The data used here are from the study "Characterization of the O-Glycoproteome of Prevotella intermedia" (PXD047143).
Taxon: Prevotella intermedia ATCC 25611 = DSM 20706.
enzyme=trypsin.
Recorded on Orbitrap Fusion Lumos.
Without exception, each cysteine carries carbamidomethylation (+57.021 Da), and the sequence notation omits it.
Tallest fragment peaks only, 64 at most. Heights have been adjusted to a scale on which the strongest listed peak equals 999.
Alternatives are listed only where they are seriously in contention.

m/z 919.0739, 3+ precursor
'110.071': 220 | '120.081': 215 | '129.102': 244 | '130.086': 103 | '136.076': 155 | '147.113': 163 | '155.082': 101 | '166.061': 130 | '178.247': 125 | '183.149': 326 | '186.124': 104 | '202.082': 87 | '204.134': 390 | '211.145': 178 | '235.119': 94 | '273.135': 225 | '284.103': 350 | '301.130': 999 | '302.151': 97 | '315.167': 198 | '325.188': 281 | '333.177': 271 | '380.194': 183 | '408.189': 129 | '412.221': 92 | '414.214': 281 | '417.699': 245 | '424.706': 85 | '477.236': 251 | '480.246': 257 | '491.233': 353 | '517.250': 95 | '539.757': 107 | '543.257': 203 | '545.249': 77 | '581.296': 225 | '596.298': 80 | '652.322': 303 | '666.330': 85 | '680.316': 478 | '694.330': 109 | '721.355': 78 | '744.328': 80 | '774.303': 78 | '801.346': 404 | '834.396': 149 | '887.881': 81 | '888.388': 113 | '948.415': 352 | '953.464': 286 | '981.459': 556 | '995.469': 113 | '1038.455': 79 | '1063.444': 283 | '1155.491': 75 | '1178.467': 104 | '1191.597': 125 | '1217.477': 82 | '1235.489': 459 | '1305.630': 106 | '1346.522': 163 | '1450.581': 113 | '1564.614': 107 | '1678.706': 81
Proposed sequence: YHLEHPGFPLNSQGDDFGM[Dioxidation]TFEGK
Reliability: good
Runners-up: none found
PTMs: dioxidation on M19 | Calculated monoisotopic mass: 2754.2020 Da | Intensity explained: 87% | Observed mass: 2754.200 Da | Stretches of unproven order: Y1-H2, P6-G7, S12-Q13
Annotation: 147.11 -> y1, 204.13 -> y2, 333.18 -> y3, 480.25 -> y4, 581.30 -> y5, 744.33 -> y6, 801.35 -> y7, 948.42 -> y8, 1063.44 -> y9, 1178.47 -> y10, 1235.49 -> y11, 1450.58 -> y13, 1564.61 -> y14, 887.88 -> y16(2+), 1038.46 -> y19(2+), 301.13 -> b2, 414.21 -> b3, 543.26 -> b4, 680.32 -> b5, 834.40 -> b7, 417.70 -> b7(2+), 981.46 -> b8, 491.23 -> b8(2+), 539.76 -> b9(2+), 1191.60 -> b10, 596.30 -> b10(2+), 1305.63 -> b11, 129.10 -> y1-18, 130.09 -> y1-17, 186.12 -> y2-18, 315.17 -> y3-18, 1217.48 -> y11-18, 1346.52 -> y12-17, 774.30 -> y14-17(2+), 273.14 -> a2, 652.32 -> a5, 953.46 -> a8, 155.08 -> internal PG, 183.15 -> internal PL-28, 202.08 -> internal NS, 211.15 -> internal PL, 235.12 -> internal HP, 302.15 -> internal PGF, 325.19 -> internal PLN, 380.19 -> internal HLE, 412.22 -> internal PLNS, 517.25 -> internal HLEH, 110.07 -> imm. H, 120.08 -> imm. F, 136.08 -> imm. Y, 888.39 -> y16(2+) iso1